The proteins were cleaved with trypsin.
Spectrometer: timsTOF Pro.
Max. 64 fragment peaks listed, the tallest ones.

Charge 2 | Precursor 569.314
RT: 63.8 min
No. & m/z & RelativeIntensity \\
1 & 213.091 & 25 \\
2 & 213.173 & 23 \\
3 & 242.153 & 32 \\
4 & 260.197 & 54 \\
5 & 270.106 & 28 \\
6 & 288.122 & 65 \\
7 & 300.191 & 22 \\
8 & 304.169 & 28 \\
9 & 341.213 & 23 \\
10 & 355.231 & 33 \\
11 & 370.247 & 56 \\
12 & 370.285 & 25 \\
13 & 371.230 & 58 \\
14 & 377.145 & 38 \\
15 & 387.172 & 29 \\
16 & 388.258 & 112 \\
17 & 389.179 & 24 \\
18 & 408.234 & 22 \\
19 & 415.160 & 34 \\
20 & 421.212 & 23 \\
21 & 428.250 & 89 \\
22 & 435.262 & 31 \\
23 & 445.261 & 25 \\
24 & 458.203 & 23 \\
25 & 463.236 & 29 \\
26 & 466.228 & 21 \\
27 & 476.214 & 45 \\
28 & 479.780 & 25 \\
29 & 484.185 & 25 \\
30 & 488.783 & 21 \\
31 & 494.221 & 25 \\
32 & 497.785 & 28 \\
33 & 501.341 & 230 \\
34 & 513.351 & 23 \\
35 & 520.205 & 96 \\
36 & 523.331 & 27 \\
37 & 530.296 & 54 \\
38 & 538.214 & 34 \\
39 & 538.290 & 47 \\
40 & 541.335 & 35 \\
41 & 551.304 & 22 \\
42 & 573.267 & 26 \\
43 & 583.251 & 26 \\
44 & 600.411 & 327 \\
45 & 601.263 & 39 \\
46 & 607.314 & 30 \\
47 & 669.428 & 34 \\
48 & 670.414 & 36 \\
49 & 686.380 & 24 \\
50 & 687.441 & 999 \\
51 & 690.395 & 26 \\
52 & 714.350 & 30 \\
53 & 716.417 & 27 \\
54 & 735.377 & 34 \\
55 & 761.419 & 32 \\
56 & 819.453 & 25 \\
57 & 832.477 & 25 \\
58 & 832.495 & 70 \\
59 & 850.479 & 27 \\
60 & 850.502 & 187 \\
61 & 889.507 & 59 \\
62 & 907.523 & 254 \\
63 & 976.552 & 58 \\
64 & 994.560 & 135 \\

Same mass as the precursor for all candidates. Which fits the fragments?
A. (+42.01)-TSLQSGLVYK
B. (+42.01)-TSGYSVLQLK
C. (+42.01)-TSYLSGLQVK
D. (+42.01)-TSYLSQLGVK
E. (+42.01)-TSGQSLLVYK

Answer: B
How many b and y ions match? 3 for A, 11 for B, 3 for C, 3 for D and 5 for E.

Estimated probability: 99%
Annotation: 213.091: b2-H2O, 242.153: int. LQ, 260.197: y2, 270.106: b3-H2O, 288.122: b3, 300.191: int. SVL, 370.247: y3-H2O, 371.230: y3-NH3, 388.258: y3, 428.250: int. SVLQ, 445.261: y8-H2O++, 488.783: y9-H2O++, 497.785: y9++, 501.341: y4, 520.205: b5-H2O, 538.214: b5, 600.411: y5, 669.428: y6-H2O, 670.414: y6-NH3, 687.441: y6, 832.495: y7-H2O, 850.502: y7, 889.507: y8-H2O, 907.523: y8, 976.552: y9-H2O, 994.560: y9